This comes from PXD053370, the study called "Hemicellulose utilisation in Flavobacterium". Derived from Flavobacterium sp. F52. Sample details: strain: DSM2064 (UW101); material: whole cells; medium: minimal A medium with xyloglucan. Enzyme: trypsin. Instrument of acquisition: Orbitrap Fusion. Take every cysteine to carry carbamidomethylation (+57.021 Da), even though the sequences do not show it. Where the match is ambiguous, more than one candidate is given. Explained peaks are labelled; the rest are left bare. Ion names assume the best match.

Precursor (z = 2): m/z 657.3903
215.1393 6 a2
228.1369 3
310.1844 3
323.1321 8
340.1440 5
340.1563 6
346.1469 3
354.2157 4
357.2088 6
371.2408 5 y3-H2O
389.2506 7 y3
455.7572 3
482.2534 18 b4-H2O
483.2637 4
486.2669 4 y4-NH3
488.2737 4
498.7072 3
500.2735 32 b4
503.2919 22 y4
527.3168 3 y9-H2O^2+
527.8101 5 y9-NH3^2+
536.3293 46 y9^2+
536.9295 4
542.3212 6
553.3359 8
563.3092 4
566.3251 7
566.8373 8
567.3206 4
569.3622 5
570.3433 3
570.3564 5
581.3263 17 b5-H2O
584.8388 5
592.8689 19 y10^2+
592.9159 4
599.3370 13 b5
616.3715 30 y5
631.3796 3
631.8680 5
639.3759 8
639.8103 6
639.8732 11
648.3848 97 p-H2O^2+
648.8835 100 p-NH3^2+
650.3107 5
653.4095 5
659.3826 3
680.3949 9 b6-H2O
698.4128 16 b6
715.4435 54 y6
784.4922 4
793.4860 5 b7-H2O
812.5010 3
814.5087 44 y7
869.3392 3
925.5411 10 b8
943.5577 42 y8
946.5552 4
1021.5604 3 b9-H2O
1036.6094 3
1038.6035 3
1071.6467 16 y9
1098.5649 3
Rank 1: ELKEVVINNKK, near certain, 99%
Chemical formula: C58H104N16O18
Error: -4.1 ppm
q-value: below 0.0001